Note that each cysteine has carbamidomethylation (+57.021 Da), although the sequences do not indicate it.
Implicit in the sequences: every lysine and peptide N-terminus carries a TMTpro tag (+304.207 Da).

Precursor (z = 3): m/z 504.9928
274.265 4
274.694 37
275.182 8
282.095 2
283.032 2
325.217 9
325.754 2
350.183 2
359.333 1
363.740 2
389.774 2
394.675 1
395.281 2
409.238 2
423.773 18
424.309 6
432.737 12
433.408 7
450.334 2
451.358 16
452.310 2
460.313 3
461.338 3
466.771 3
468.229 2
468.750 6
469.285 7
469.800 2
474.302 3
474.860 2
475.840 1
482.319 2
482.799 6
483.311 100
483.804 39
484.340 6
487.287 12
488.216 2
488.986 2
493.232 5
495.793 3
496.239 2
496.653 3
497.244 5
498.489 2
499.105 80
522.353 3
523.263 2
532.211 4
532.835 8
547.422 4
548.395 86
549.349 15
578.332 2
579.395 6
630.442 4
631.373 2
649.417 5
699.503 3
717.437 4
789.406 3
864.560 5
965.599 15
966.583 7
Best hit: IIVSFTPK, 90%
Mods: only the fixed ones | Monoisotopic mass: 1511.9572 Da | Precursor mass error: -0.4 ppm | Matched intensity: 13% | Bond coverage: 3 of 7 | Protein: Meiosis regulator and mRNA stability factor 1 (MARF1, Q9Y4F3) | Position in protein: 578-585 | Observed mass: 1511.957 Da
Fragment assignments: 274.694 [y2++] | 325.217 [y3++] | 482.799 [y6-H2O++] | 630.442 [b3+] | 649.417 [y3+] | 864.560 [b5+] | 965.599 [b6+]

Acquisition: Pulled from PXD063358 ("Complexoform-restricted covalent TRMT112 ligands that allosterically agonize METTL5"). Organism(s): Homo sapiens. Chemical proteomic (activity-based protein profiling) study of bicyclopyrrolidine acrylamide stereoprobes to find proteins they engage stereoselectively in human cancer cells, leading to a TRMT112 ligand that acts only in the METTL5 complex. These runs are fractions of one TMT multiplex from protein-directed ABPP in Ramos cells pretreated with non-alkyne competitors or DMSO and then with stereomatched alkyne probes. Experimental condition: strain: Ramos; material: cells; extract: streptavidin enrichment of probe-labelled proteins (protein-directed ABPP); method: TMT multiplex, MS3, Orbitrap; multiplexed conditions: DMSO or competitors FWG-1A, FWG-1B, FWG-2A, FWG-2B (50 µM, 3 h) followed by alkyne probes FWG-3A, FWG-3B, FWG-4A, FWG-4B (10 µM, 1 h); fraction: 01. Proteolysis: trypsin. Dissociation method: CID.